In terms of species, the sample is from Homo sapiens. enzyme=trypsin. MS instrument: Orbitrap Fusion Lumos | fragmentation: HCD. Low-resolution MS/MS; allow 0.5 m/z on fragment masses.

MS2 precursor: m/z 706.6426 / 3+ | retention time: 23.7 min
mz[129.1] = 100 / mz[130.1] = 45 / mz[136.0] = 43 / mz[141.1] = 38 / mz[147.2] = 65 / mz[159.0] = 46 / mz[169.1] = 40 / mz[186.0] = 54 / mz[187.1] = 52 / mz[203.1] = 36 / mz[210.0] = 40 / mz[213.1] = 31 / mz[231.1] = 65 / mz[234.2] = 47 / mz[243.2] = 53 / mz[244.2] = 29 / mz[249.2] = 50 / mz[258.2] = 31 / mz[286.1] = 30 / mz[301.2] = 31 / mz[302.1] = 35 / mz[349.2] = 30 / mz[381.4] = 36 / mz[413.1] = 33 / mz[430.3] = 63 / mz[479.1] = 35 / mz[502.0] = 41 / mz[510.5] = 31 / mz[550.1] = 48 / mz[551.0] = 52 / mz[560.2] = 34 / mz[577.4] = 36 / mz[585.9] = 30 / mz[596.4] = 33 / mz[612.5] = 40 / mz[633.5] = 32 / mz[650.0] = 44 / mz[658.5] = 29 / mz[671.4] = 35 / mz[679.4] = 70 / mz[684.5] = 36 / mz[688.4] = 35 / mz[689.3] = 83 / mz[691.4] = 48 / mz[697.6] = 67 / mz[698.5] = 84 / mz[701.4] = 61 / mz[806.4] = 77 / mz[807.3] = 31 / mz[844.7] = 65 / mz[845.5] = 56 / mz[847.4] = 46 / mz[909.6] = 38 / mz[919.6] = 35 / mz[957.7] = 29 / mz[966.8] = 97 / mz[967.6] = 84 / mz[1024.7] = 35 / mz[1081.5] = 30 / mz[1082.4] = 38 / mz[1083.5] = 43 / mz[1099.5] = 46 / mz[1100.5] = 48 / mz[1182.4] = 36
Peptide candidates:
  ANDESN[+0.9840]EHSDVIDSQELSK [more likely than not]
  AN[+0.9840]DESNEHSDVIDSQELSK [less likely]
The peaks do not settle the modification site.
Protein match: Osteopontin (SPP1, P10451)
Location: 250-268
Neutral mass: 2116.906 Da
Assignments, taking the likeliest candidate:
147.2 → y1
186.0 → b2
234.2 → y2
301.2 → b3
430.3 → b4
551.0 → b10(2+)
679.4 → y12(2+)
691.4 → y6
806.4 → y7
807.3 → y7+i
909.6 → y16(2+)
919.6 → y8
957.7 → y17-H2O(2+)